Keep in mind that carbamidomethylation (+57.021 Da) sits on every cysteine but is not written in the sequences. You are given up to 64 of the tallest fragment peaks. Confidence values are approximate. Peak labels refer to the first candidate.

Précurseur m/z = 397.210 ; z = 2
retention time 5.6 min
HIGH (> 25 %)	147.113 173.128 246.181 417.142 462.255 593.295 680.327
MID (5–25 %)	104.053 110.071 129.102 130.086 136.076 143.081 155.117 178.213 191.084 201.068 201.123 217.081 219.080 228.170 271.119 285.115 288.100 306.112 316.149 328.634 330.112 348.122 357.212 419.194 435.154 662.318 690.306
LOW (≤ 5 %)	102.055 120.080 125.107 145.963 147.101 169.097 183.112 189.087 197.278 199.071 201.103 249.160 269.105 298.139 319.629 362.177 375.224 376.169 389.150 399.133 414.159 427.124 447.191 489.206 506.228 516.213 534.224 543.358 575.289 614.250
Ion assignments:
m/z 147.113: y1 +K
m/z 246.181: y2 +V
m/z 375.224: y3 +E
m/z 462.255: y4 +S
m/z 593.295: y5 +M
m/z 680.327: y6 +S
m/z 201.123: b2 +LS
m/z 419.194: b4 +MS
m/z 129.102: y1-H2O
m/z 130.086: y1-NH3
m/z 228.170: y2-H2O
m/z 357.212: y3-H2O
m/z 575.289: y5-H2O
m/z 662.318: y6-H2O
m/z 183.112: b2-H2O
m/z 173.128: a2
m/z 189.087: internal-SE-CO
m/z 191.084: internal-SM-CO
m/z 199.071: internal-SE-H2O
m/z 201.068: internal-SM-H2O
m/z 217.081: internal-SE
m/z 219.080: internal-SM
m/z 288.100: internal-SMS-H2O
m/z 298.139: internal-SEV-H2O
m/z 306.112: internal-SMS
m/z 316.149: internal-SEV
m/z 330.112: internal-MSE-H2O
m/z 348.122: internal-MSE
m/z 435.154: internal-SMSE
m/z 447.191: internal-MSEV
m/z 102.055: imm(E)
m/z 104.053: imm(M)
Proposed peptide: LSMSEVK (confidence 99%)
Modifications: none; Molecular formula: C33H60N8O12S; Explained intensity: 78%; Bonds covered: 6 of 6; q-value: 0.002; Neutral mass: 792.405 Da; Order taken from the database: none

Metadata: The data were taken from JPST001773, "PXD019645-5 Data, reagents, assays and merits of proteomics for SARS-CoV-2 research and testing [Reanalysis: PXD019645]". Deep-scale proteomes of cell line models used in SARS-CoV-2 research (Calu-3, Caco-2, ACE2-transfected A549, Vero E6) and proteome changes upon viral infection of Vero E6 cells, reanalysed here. The digest was prepared with trypsin. The peptides were measured on Orbitrap Fusion Lumos.